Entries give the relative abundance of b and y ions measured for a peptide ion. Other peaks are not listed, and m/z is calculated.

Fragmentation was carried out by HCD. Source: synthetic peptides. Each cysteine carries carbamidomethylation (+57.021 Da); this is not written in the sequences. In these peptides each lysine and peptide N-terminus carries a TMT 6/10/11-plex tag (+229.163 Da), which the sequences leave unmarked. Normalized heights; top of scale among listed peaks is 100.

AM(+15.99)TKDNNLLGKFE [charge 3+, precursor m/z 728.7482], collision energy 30
#1 511.291 | 100.0 b5++
#2 625.334 | 40.0 b7++
#3 681.876 | 60.0 b8++
#4 709.408 | 60.0 y4
#5 738.418 | 40.0 b9++
#6 818.477 | 20.0 y10++
#7 822.492 | 40.0 y5

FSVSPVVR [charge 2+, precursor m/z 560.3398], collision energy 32
#1 175.119 | 100.0 y1
#2 274.187 | 5.0 y2
#3 377.239 | 26.0 b1
#4 464.271 | 14.0 b2
#5 470.309 | 10.0 y4
#6 557.341 | 13.0 y5
#7 563.339 | 22.0 b3
#8 650.371 | 57.0 b4
#9 656.409 | 12.0 y6
#10 743.441 | 53.0 y7
#11 846.492 | 76.0 b6
#12 945.561 | 40.0 b7

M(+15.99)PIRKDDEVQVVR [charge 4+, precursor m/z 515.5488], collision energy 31
#1 175.119 | 44.0 y1
#2 274.187 | 68.0 y2
#3 373.256 | 8.0 y3
#4 377.206 | 4.0 b1
#5 405.914 | 64.0 b6+++
#6 444.257 | 100.0 b7+++
#7 487.271 | 16.0 b8+++
#8 501.314 | 16.0 y4
#9 520.294 | 8.0 b9+++
#10 561.663 | 16.0 y12+++
#11 562.980 | 24.0 b10+++
#12 587.342 | 4.0 b3
#13 596.003 | 36.0 b11+++
#14 600.383 | 16.0 y5
#15 608.368 | 8.0 b6++
#16 629.025 | 24.0 b12+++
#17 729.425 | 48.0 y6
#18 844.452 | 36.0 y7

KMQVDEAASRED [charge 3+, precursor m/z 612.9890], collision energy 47
#1 134.045 | 12.0 y1
#2 263.087 | 5.0 y2
#3 294.218 | 33.0 b1++
#4 359.738 | 21.0 b2++
#5 419.188 | 7.0 y3
#6 423.767 | 41.0 b3++
#7 473.301 | 10.0 b4++
#8 506.221 | 9.0 y4
#9 530.815 | 100.0 b5++
#10 577.258 | 9.0 y5
#11 587.428 | 10.0 b1
#12 595.336 | 49.0 b6++
#13 630.855 | 20.0 b7++
#14 648.295 | 28.0 y6
#15 666.373 | 3.0 b8++
#16 709.889 | 2.0 b9++
#17 777.337 | 39.0 y7
#18 846.527 | 3.0 b3
#19 892.364 | 8.0 y8
#20 991.433 | 5.0 y9
#21 1060.623 | 2.0 b5
#22 1119.491 | 3.0 y10
#23 1250.532 | 4.0 y11